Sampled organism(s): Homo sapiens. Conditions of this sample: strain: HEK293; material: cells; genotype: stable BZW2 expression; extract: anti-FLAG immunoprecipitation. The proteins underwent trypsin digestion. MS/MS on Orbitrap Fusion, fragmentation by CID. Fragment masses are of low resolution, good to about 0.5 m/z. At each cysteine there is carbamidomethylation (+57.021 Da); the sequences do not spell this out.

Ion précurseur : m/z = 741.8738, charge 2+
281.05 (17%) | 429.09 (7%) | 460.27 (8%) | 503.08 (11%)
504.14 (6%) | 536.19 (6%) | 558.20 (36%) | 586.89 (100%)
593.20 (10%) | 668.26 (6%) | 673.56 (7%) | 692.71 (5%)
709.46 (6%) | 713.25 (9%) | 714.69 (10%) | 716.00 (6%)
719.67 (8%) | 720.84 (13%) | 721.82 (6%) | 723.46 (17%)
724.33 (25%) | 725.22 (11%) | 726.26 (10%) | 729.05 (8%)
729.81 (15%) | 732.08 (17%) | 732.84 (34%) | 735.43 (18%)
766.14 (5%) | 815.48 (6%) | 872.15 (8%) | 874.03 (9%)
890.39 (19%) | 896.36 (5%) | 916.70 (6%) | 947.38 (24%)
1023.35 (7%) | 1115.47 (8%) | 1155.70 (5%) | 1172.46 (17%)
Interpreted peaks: y4 (460.27) | y8 (890.39) | y9 (947.38) | y11 (1115.47) | y11^2+ (558.20) | y12 (1172.46) | y12^2+ (586.89) | y13^2+ (668.26) | b5 (536.19) | b6 (593.20) | b10 (1023.35) | precursor-18^2+ (732.84)
Proposed peptides:
- FYGPAGPYGIFAGR(+10): 0.90
PTMs: a heavy SILAC label on R14; Monoisotopic mass: 1481.7331 Da; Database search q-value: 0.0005; Source protein: Membrane-associated progesterone receptor component 2 (PGRMC2, O15173); Protein's organism: Homo sapiens; Observed mass: 1481.733 Da